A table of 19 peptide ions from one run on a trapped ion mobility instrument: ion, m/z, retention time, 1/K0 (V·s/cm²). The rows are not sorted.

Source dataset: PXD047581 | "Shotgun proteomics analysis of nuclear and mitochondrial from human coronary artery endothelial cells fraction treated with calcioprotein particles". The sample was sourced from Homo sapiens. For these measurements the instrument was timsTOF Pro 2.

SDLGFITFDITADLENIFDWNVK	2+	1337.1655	54.6	1.367
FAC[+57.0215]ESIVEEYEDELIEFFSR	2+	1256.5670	54.5	1.295
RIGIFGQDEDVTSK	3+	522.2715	22.2	0.762
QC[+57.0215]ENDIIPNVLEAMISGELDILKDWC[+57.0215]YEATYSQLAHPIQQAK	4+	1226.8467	54.5	1.325
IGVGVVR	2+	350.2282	14.5	0.720
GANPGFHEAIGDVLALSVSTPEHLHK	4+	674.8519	40.5	0.914
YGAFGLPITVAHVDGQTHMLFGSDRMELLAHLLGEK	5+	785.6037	51.1	1.011
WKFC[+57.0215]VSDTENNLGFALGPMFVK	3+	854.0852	49.7	0.961
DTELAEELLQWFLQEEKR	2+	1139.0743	53.4	1.329
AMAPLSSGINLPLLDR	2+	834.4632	48.0	1.083
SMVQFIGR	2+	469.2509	24.4	0.806
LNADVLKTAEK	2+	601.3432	10.7	0.925
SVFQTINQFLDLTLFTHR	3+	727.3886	53.6	0.954
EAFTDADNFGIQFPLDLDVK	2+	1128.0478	51.7	1.238
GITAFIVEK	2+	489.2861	29.1	0.831
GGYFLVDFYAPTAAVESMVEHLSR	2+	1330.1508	53.4	1.363
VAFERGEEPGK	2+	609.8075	9.3	0.908
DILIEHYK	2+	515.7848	18.9	0.858
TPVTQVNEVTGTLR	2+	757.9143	25.6	1.017